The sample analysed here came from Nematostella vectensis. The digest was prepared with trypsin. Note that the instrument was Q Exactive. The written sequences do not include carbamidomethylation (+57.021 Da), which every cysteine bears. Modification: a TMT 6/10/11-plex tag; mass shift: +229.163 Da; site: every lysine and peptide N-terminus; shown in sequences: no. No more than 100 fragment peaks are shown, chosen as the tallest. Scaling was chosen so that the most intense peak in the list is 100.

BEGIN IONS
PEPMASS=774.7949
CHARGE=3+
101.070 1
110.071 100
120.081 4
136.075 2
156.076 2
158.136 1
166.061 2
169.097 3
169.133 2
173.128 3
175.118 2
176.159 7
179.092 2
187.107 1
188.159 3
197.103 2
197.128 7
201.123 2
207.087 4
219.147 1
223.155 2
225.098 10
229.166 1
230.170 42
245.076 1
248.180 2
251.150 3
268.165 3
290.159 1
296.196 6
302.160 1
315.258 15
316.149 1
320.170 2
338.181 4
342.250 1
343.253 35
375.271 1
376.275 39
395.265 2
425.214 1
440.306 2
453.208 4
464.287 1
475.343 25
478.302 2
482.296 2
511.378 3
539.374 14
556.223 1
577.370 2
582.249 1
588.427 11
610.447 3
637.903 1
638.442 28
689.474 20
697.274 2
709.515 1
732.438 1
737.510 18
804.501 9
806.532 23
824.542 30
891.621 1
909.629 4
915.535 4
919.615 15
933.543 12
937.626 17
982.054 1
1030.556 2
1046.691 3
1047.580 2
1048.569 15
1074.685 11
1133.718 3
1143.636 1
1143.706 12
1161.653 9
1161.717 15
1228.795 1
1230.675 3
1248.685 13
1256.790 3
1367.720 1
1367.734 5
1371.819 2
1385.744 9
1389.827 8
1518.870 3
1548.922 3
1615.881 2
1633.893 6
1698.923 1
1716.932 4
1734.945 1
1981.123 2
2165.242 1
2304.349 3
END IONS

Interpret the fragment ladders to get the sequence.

Charge 3+ and m/z 774.7949 put the neutral mass of the precursor at 2321.363 Da.

Series: y; read from: C-terminus; start: water plus a proton (19.018):
y1 376.275: +357.257 = K(+229.16)
y2 475.343: +99.068 = V
y3 588.427: +113.084 = L/I
y4 689.474: +101.047 = T
y5 804.501: +115.027 = D
y6 933.543: +129.042 = E
y7 1048.569: +115.026 = D
y8 1161.653: +113.084 = L/I
y9 1248.685: +87.032 = S
y10 1385.744: +137.059 = H
End of the y ladder to MH+: 936.63 = a gap that this step does not resolve

The b ions, taken from the N-terminus, build up from a proton (1.007):
b1 343.253: +342.246 = L/I with the terminal +229.16
b2 440.306: +97.053 = P
b3 539.374: +99.068 = V
b4 638.442: +99.068 = V
b5 737.510: +99.068 = V
b6 824.542: +87.032 = S
b7 937.626: +113.084 = L/I
b8 1074.685: +137.059 = H
b9 1161.717: +87.032 = S
b11 1389.827: +228.110 = a gap (could be D + L/I, or E + V, or M + P, in either order)
b12 1518.870: +129.043 = E
b13 1633.893: +115.023 = D
b14 1734.945: +101.052 = T
From the end of the b ladder to the whole peptide (MH+, less water): 569.41 = a gap that this step does not resolve

This spectrum was matched to LPVVVSLHSLDEDTLVK, which has a computed mass of 2321.361 Da. These steps cannot tell L from I.

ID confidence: 99%
Peak assignments: imm(H) 110.071; int. VS-H2O 169.097; int. PV-CO 169.133; int. SL-CO 173.128; int. VS 187.107; int. HS-CO 197.103; int. PV 197.128; int. SL 201.123; int. HS-H2O 207.087; int. LH-CO 223.155; int. HS 225.098; tag ion 230.170; int. DE 245.076; int. LH 251.150; int. PVV 296.196; a1 315.258; int. SLD 316.149; int. SLH-H2O 320.170; int. SLH 338.181; b1 343.253; y1 376.275; int. PVVV 395.265; int. SLHS 425.214; b2 440.306; int. HSLD 453.208; y2 475.343; int. PVVVS 482.296; a3 511.378; b3 539.374; y3 588.427; a4 610.447; b10^2 637.903; b4 638.442; y4 689.474; a5 709.515; b5 737.510; y5 804.501; b6-H2O 806.532; b6 824.542; a7 909.629; y6-H2O 915.535; b7-H2O 919.615; y6 933.543; b7 937.626; y16-NH3^2 982.054; y7-H2O 1030.556; a8 1046.691; y7 1048.569; b8 1074.685; a9 1133.718; y8-H2O 1143.636; b9-H2O 1143.706; y8 1161.653; b9 1161.717; y9-H2O 1230.675; y9 1248.685; b10-H2O 1256.790; y10-H2O 1367.734; b11-H2O 1371.819; y10 1385.744; b11 1389.827; b12 1518.870; b13-H2O 1615.881; b13 1633.893; b14-H2O 1716.932; b14 1734.945